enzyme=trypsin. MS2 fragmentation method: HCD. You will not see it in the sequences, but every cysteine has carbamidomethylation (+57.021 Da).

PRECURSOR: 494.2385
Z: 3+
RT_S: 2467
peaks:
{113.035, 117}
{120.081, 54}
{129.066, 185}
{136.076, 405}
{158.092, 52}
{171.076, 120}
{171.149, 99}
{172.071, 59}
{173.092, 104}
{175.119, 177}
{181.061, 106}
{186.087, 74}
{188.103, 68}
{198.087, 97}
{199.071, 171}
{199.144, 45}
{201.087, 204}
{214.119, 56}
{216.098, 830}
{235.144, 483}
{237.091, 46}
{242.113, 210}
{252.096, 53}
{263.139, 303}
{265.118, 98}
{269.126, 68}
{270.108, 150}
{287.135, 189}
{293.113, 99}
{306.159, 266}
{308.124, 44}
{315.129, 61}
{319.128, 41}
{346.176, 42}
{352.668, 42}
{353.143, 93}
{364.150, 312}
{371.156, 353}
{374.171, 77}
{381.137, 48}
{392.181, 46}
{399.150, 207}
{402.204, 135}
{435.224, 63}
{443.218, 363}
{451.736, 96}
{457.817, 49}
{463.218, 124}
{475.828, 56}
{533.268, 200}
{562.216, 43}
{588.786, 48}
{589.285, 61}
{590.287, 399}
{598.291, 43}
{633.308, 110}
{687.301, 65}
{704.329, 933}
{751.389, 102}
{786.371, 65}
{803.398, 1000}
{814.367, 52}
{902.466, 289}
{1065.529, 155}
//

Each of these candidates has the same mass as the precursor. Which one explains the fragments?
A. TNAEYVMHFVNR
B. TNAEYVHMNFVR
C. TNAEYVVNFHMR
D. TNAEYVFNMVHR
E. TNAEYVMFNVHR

Answer: C
Matches (b and y ions) = 10 for A, 10 for B, 15 for C, 10 for D and 10 for E.

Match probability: 99%
Peak labels:
120.081	imm(F)
136.076	imm(Y)
158.092	y_1-NH3+
171.149	int VV-CO
173.092	int AE-CO
175.119	y_1+
186.087	int NA
188.103	a_2+
198.087	b_2-H2O+
199.071	b_2-NH3+
199.144	int VV
201.087	int AE
214.119	int VN
216.098	b_2+
235.144	int YV-CO
263.139	int YV
265.118	int EY-CO
269.126	b_3-H2O+
270.108	b_3-NH3+
287.135	b_3+
293.113	int EY
306.159	y_2+
315.129	int NAE
352.668	y_5++
364.150	int AEY
374.171	int EYV-H2O
392.181	int EYV
399.150	b_4-NH3+
402.204	y_6++
443.218	y_3+
451.736	y_7++
463.218	int AEYV
533.268	y_8++
562.216	b_5-NH3+
588.786	y_9-H2O++
589.285	y_9-H2O++ iso1
590.287	y_4+
633.308	y_10++
687.301	y_5-NH3+
704.329	y_5+
786.371	y_6-NH3+
803.398	y_6+
902.466	y_7+
1065.529	y_8+